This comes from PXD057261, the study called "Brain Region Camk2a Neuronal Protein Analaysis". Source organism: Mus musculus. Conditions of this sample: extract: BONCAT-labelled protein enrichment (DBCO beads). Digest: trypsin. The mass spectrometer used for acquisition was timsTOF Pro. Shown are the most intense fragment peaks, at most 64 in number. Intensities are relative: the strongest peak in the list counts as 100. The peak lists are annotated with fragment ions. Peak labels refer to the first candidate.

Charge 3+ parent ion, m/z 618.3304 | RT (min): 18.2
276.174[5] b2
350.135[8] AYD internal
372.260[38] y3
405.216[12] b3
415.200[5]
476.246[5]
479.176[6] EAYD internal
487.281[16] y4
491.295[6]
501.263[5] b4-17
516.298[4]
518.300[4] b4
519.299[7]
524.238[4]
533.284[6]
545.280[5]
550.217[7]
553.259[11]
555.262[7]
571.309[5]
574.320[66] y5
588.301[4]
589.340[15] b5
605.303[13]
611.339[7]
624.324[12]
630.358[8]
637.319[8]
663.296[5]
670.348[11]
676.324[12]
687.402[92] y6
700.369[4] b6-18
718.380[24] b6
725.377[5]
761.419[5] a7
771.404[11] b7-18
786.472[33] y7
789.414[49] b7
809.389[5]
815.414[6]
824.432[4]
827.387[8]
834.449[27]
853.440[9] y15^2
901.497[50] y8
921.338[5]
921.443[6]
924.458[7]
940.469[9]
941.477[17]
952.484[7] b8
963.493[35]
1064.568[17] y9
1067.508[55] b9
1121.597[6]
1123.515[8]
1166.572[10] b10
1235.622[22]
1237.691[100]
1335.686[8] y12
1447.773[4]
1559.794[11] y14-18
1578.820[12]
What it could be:
1. FKEIAEAYDVLSDPKK, 0.99
Formula: C85H133N19O27
Precursor mass error: +4.1 ppm
From protein: DnaJ homolog subfamily B member 5 (Dnajb5, O89114)
Location: 45-60
Taxon: Mus musculus
Order taken from the database: P14-K16
Another precursor seems to contribute: LC(+57.02)EGFNEVLR (2+, m/z 618.81): y5 630.36, y7 834.45, y8 963.49, y9 1123.52